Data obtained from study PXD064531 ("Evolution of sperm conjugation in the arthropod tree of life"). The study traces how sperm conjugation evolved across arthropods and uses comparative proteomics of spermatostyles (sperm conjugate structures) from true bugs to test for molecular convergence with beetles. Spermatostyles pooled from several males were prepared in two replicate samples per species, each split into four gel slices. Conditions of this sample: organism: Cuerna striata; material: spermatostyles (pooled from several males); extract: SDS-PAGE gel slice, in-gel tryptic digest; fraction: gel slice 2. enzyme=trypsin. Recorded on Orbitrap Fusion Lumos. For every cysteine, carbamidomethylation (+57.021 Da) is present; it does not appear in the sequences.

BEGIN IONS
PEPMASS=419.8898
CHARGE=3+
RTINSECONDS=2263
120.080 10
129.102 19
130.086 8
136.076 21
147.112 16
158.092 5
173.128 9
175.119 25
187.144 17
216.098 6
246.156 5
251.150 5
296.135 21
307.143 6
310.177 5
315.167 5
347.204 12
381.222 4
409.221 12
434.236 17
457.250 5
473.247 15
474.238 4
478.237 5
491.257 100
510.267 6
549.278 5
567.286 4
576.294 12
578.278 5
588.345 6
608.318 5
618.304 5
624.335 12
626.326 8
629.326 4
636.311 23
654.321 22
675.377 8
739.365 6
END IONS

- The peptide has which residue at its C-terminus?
  Arginine, written R.

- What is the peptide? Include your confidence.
  TGHLTGSIGSTAR
Probability: 99%
Close rivals: none

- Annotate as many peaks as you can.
  y5 (491.257); y1 (175.119); b7-H2O (636.311); b7 (654.321); b3 (296.135); y4 (434.236); y5-H2O (473.247); b4 (409.221); y3 (347.204); a7 (626.326); b5 (510.267); internal GSIG (315.167); b6-H2O (549.278); y2 (246.156); internal HL (251.150); y1-NH3 (158.092); a4 (381.222); b6 (567.286); parent^2 (629.326)